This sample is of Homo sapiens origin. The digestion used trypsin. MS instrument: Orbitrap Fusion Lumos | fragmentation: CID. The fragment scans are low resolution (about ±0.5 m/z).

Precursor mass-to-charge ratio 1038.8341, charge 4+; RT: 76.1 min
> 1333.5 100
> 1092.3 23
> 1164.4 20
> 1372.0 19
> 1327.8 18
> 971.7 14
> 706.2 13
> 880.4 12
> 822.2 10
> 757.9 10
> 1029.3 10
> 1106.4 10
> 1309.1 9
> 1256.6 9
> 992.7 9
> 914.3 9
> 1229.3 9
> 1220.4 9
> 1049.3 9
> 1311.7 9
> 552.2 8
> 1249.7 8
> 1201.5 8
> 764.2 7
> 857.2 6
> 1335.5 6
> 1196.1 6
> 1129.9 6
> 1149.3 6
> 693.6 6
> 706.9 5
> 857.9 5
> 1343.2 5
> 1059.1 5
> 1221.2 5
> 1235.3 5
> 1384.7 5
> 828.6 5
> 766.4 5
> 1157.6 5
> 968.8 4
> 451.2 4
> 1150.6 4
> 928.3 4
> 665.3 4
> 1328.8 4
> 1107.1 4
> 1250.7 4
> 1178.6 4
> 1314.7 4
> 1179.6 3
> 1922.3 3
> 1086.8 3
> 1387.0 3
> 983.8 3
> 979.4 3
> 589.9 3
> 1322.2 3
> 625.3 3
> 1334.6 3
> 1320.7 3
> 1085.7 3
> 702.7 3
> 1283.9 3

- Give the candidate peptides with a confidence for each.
  [TMTpro]-K[TMTpro]ALQEAHQQALDDLQAEEDK[TMTpro]VNSLNK[TMTpro] (99%)

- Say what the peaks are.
  1092.3: b21(3+)
1372.0: b19(2+)
971.7: b12(2+)
706.2: y7(2+)
880.4: y18(3+)
822.2: b9(2+)
757.9: b8(2+)
1029.3: b13(2+)
1106.4: y14(2+)
914.3: b11(2+)
1220.4: y16(2+)
451.2: y1
1178.6: b5
1179.6: b5 isotope
1387.0: b7
589.9: b5(2+)
1085.7: b14(2+)

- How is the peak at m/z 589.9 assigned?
  m/z 589.9 represents b5(2+), namely the first 5 residues (KALQE), charge 2+.

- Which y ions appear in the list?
  y1, y7, y14, y16 and y18.

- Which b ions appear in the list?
  b5, b7, b8, b9, b11, b12, b13, b14, b19 and b21.